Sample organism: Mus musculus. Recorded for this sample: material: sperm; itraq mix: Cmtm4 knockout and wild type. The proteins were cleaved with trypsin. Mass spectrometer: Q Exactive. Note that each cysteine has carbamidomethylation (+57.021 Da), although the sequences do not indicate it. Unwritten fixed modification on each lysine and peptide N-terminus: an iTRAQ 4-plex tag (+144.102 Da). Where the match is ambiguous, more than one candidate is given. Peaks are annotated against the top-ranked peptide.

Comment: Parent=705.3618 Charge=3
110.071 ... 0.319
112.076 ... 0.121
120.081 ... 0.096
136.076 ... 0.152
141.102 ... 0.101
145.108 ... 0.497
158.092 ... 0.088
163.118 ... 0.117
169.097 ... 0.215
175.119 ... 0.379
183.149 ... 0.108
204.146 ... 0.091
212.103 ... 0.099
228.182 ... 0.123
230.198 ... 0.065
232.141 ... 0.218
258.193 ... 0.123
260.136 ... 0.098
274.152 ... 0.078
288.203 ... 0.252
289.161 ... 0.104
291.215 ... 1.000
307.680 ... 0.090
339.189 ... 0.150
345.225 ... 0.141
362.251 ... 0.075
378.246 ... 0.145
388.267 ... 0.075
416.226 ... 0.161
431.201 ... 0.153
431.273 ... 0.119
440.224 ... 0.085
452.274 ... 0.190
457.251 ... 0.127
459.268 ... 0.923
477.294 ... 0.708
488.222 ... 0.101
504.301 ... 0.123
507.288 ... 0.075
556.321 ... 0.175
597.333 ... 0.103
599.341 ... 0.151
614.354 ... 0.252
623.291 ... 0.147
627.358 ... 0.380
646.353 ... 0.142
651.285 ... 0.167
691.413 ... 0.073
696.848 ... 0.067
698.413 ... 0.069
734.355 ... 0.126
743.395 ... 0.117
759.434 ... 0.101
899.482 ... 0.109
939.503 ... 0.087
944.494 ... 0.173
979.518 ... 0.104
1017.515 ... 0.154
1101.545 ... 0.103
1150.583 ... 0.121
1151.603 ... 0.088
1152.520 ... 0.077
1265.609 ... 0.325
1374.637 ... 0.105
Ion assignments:
- y1, 175.119
- y4, 457.251
- y6, 734.355
- y8, 944.494
- b2, 339.189
- b3, 452.274
- b4, 599.341
- b5, 698.413
- y1-17, 158.092
- y4-17, 440.224
- H immonium, 110.071
- F immonium, 120.081
- Y immonium, 136.076
- tag ion, 145.108
First choice: GHIFVQTDQPIYNPGQR
Probability: 90%
PTMs: only the fixed ones
Calculated monoisotopic mass: 2113.0827 Da
Error: -9.0 ppm
Explained intensity: 23%
Bonds covered: 8 of 16
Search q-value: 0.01
Observed mass: 2113.064 Da
Stretches of unproven order: G1-H2, Q6-Q9, P10-I11, Y12-N13, P14-Q16